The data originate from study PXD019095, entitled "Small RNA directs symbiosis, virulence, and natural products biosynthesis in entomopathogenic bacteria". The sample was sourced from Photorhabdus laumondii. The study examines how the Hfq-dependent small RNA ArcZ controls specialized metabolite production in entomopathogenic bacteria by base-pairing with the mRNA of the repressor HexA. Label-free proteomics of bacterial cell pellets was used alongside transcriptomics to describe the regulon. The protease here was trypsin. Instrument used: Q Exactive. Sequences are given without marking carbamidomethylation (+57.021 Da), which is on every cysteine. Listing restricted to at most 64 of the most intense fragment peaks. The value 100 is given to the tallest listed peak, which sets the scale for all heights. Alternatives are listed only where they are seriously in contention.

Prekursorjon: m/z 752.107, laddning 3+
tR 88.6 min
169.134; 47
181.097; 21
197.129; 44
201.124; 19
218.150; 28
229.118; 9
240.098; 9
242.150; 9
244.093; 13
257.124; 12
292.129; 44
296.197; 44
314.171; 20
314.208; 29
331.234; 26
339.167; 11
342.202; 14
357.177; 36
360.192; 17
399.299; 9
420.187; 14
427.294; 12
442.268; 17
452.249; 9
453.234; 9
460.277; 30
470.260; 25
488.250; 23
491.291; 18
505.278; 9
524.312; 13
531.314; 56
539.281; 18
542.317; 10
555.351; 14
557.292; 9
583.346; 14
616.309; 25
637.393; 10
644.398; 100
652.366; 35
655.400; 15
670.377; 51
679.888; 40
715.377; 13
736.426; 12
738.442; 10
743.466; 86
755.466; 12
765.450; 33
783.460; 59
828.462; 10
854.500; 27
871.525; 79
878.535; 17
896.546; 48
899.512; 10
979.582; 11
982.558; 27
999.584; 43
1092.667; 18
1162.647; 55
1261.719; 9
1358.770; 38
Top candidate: LSLLQDILPVYQQVLAELAK, 99%
Modifications: none
Molecular formula: C105H176N24O30
Intensity explained: 88%
Cleavages seen: 17 of 19
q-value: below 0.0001
From protein: 5-methyltetrahydropteroyltriglutamate--homocysteine methyltransferase (metE, Q7MZ74)
Location: 181-200
Organism: Photorhabdus laumondii
Observed mass: 2253.299 Da
Assigned peaks:
- int PV-CO, 169.134
- int PV, 197.129
- b2, 201.124
- y2, 218.150
- int DI, 229.118
- int LQ, 242.150
- int QD, 244.093
- int QQ, 257.124
- int YQ, 292.129
- b3-H2O, 296.197
- int LAE, 314.171
- b3, 314.208
- y3, 331.234
- int DIL, 342.202
- int LQD, 357.177
- int PVY, 360.192
- a4, 399.299
- int YQQ, 420.187
- b4, 427.294
- y4-H2O, 442.268
- y4, 460.277
- int LLQD, 470.260
- int PVYQ, 488.250
- y9-H2O++, 491.291
- y5, 531.314
- b5, 555.351
- int PVYQQ, 616.309
- y6, 644.398
- b6-H2O, 652.366
- b6, 670.377
- y12++, 679.888
- int PVYQQV, 715.377
- y13++, 736.426
- y7, 743.466
- a7, 755.466
- b7-H2O, 765.450
- b7, 783.460
- y8-NH3, 854.500
- y8, 871.525
- b8-H2O, 878.535
- b8, 896.546
- y9-NH3, 982.558
- y9, 999.584
- b10, 1092.667
- y10, 1162.647
- y11, 1261.719
- y12, 1358.770